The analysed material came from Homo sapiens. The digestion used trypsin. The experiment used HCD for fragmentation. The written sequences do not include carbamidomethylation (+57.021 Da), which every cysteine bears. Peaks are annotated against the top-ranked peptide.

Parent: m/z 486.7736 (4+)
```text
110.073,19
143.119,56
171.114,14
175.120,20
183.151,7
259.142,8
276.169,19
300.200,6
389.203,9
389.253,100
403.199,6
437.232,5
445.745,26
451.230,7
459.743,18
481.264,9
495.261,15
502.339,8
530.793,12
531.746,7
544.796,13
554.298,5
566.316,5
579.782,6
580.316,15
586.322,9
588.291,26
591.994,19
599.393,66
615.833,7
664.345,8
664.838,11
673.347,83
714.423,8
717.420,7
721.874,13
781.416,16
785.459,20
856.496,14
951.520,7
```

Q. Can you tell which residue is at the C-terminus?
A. R = arginine.

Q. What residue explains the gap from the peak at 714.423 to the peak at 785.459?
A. A difference of 71.036 is observed; it matches alanine (A), residue mass 71.037.

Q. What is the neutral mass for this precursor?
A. That works out to 1943.065 Da: (m/z − 1.00728) × 4.

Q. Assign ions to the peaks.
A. 175.12 y1, 276.17 y2, 389.25 y3, 502.34 y4, 599.39 y5, 300.20 y5²⁺, 714.42 y6, 785.46 y7, 856.50 y8, 554.30 y10²⁺, 591.99 y16³⁺, 171.11 b2, 951.52 b9, 544.80 b10²⁺, 580.32 b11²⁺, 615.83 b12²⁺, 673.35 b13²⁺, 721.87 b14²⁺, 259.14 y2-NH3, 664.35 b13-H2O²⁺, 664.84 b13-NH3²⁺, 143.12 a2, 110.07 immonium H

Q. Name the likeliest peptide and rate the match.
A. GLLGRWGPNHAADPIITR (99%)